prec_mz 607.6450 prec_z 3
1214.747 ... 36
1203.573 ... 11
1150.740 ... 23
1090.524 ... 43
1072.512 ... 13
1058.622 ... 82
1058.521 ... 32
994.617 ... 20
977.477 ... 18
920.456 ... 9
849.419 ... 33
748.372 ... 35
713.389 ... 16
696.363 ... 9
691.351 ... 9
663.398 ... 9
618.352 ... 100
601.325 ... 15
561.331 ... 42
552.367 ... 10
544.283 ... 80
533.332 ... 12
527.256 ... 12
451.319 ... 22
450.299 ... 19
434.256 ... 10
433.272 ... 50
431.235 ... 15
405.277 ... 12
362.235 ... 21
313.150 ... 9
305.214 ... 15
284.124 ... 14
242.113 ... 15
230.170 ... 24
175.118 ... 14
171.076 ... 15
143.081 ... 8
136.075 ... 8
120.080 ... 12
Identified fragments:
| m/z | ion |
|---|---|
| 175.118 | y1 +R |
| 431.235 | y5 |
| 544.283 | y6 +P[Oxidation] |
| 691.351 | y7 +F |
| 748.372 | y8 +G |
| 849.419 | y9 +T |
| 920.456 | y10 +A |
| 977.477 | y11 +G |
| 1090.524 | y12 +P[Oxidation] |
| 1203.573 | y13 +P[Oxidation] |
| 362.235 | b1 +[TMTpro]-G |
| 433.272 | b2 +A |
| 561.331 | b3 +Q |
| 618.352 | b4 +G |
| 527.256 | y6-17 |
| 1072.512 | y12-18 |
| 601.325 | b4-17 |
| 713.389 | b5-18 |
| 405.277 | a2 |
| 533.332 | a3 |
| 143.081 | internal-AA |
| 171.076 | internal-GP[Oxidation] |
| 242.113 | internal-P[Oxidation]GA |
| 284.124 | internal-GP[Oxidation]P[Oxidation] |
| 313.150 | internal-P[Oxidation]GAA |
| 120.080 | imm(F) |
| 305.214 | tag ion |
What it could be: {"[TMTpro]-GAQGP[Oxidation]P[Oxidation]GATGFP[Oxidation]GAAGR": "probable"}
Monoisotopic mass: 1819.9138 Da
Precursor mass error: -0.3 ppm
Cleavages seen: 13 of 16
Precursor neutral mass: 1819.913 Da
Order not fixed by the main ion series: G13-G16

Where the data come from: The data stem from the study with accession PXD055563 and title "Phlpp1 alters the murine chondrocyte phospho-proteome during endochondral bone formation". The biological material was derived from Mus musculus. Sample details: material: chondrocytes; extract: total protein (unenriched); fraction: 09. Enzyme used for proteolysis: trypsin. The instrument was Orbitrap Fusion Lumos.